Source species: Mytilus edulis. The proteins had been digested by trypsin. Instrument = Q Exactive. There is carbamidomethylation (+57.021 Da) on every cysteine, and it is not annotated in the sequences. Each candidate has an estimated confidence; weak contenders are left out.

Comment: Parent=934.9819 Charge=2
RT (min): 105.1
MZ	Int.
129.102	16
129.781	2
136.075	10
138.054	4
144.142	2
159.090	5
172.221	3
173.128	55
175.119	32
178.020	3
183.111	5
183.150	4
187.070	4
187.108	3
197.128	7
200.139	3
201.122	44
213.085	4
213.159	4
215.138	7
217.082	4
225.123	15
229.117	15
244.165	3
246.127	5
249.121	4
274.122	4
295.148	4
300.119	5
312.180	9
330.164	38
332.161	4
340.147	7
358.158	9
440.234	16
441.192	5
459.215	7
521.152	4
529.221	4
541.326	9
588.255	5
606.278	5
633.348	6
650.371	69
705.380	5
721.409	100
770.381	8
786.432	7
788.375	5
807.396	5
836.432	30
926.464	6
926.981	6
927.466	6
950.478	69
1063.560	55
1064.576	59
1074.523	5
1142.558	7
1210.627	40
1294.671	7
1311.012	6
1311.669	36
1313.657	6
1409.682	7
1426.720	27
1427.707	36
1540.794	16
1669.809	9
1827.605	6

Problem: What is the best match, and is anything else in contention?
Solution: TVELDTFLNDAPIQHR - 0.99

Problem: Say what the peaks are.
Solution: 721.41 is y6+; 950.48 is y8+; 650.37 is y5+; 173.13 is a2+; 1063.56 is y9+; 201.12 is b2+; 1210.63 is y10+; 330.16 is b3+; 1311.67 is y11+; 175.12 is y1+; 836.43 is y7+; 440.23 is y3+; 229.12 is int VE; 358.16 is int ELD; 312.18 is y2+; 1409.68 is y12-NH3+; 340.15 is int ELD-H2O; 926.46 is prec-NH3++; 633.35 is y5-NH3+; 788.38 is b7-H2O+; 183.11 is b2-H2O+; 187.07 is int DA; 217.08 is int DT; 249.12 is int TF; 295.15 is y2-NH3+

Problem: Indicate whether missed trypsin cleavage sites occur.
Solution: None present.